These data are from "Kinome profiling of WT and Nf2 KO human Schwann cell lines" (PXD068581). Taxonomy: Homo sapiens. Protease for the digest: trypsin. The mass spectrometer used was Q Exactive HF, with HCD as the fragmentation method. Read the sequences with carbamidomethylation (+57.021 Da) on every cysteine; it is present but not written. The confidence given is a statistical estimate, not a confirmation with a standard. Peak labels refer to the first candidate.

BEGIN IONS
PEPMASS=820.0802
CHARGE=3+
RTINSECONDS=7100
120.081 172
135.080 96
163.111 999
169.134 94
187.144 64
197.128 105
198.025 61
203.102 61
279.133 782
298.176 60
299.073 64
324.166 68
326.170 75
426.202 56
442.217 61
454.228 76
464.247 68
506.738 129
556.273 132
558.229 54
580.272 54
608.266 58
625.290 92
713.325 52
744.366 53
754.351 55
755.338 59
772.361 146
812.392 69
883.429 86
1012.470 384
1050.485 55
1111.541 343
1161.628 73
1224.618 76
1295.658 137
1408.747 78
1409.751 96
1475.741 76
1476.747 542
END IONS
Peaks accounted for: 279.133 y2, 1012.470 b9, 1111.541 b10, 120.081 immonium F, 1295.658 b12, 556.273 b10 2+, 506.738 b9 2+, 197.128 int PV, 1409.751 b13 iso1, 169.134 int PV-CO, 625.290 int PVEQGN, 883.429 b8, 1408.747 b13, 454.228 int PVEQ, 1224.618 b11, 326.170 int PVE, 812.392 b7, 324.166 b3, 442.217 b8 2+, 426.202 y3, 1050.485 y9, 713.325 b6
Candidate sequences: {"SVHPYEVAEVIALPVEQGNFPY": "very strong, 99%"}
Modifications: none
Formula: C115H168N26O34
Monoisotopic mass: 2457.2216 Da
Mass error: -1.2 ppm
Matched intensity: 55%
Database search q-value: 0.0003
Species: Homo sapiens
Precursor neutral mass: 2457.219 Da
Peptide ends: one end was not made by the enzyme
Stretches of unproven order: S1-H3, P4-E6, P14-N19, P21-Y22